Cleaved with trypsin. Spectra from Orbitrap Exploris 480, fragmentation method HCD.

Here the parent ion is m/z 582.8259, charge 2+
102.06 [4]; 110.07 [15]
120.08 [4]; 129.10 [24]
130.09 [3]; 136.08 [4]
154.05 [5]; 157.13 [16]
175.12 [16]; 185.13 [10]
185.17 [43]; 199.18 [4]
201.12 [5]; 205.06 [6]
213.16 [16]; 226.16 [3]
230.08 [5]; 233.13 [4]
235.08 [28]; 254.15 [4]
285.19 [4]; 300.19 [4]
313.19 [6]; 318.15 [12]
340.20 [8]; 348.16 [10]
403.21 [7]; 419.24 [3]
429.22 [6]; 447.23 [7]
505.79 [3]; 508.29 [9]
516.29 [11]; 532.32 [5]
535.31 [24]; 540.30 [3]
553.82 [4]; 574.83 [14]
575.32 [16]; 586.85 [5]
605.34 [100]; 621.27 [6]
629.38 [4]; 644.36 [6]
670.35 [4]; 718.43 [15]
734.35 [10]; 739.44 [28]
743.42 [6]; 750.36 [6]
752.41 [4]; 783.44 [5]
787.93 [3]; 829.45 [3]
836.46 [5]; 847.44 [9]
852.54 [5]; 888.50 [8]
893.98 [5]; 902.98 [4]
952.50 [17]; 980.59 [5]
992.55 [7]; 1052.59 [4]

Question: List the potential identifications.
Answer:
- LVSM(ox)LPPAHLA (99%)

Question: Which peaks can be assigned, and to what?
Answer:
340.20: y3 +HLA
508.29: y5 +PA
605.34: y6 +P
718.43: y7 +L
952.50: y9 +SM(ox)
213.16: b2 +LV
300.19: b3 +S
447.23: b4 +M(ox)
888.50: y9-CH4SO
429.22: b4-H2O
185.17: a2
348.16: int SM(ox)L
403.21: int PPAH
419.24: int PAHL
516.29: int PPAHL
110.07: H immonium

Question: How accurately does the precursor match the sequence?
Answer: Expected m/z 582.8259; deviation 0.0 ppm.

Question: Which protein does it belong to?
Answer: L-lactate dehydrogenase complex protein LldG (SAMN02745219_00335, A0A1M6B7G7, Desulfofundulus thermosubterraneus), residues 122 to 132.